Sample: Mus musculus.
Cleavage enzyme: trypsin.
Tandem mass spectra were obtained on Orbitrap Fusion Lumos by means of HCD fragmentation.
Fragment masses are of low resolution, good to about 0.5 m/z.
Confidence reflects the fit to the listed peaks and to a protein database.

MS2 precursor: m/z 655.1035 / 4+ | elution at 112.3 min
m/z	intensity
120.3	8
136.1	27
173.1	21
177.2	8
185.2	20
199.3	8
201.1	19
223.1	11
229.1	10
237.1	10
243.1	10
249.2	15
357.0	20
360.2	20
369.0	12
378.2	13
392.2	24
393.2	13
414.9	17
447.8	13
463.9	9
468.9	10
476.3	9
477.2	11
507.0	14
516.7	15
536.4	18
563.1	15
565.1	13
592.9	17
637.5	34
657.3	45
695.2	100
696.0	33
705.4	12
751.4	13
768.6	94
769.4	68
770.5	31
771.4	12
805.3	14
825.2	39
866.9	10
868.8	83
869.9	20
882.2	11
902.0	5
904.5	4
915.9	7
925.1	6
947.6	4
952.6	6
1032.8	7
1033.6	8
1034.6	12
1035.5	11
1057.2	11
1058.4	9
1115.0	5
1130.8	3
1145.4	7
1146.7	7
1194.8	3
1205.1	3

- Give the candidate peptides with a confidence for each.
  1. LDYITYLSIFDQLFDIPKERK | 0.99

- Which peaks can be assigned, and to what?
  m/z 695.2: y11 2+
m/z 768.6: y12 2+
m/z 868.8: y14 2+
m/z 657.3: y5
m/z 825.2: y13 2+
m/z 637.5: y10 2+
m/z 136.1: imm Y
m/z 392.2: b3
m/z 201.1: a2
m/z 751.4: b6-H2O
m/z 705.4: y17 3+
m/z 1057.2: y17 2+
m/z 229.1: b2
m/z 866.9: b14 2+
m/z 463.9: y11 3+
m/z 120.3: imm F
m/z 1032.8: y8
m/z 925.1: y15 2+